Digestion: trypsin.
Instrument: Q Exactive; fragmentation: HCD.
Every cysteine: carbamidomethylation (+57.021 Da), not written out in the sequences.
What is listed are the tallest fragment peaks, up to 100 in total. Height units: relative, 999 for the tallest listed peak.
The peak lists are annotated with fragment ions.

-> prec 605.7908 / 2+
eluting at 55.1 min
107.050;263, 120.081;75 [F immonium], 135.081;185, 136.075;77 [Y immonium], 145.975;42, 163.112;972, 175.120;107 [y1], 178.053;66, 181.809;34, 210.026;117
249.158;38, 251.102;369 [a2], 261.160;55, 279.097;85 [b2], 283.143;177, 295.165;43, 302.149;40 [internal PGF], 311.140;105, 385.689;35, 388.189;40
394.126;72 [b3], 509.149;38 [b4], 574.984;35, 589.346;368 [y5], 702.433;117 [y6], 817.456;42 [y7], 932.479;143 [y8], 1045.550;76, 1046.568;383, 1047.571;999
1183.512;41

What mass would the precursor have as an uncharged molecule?
With 1.00728 as the proton mass, (m/z − 1.00728) × 2 = 1209.567 Da.

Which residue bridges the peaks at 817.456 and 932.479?
Observed 115.023, residue mass 115.027, matched to aspartate (D).

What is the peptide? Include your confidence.
DYDDLPGFIR (confidence 99%)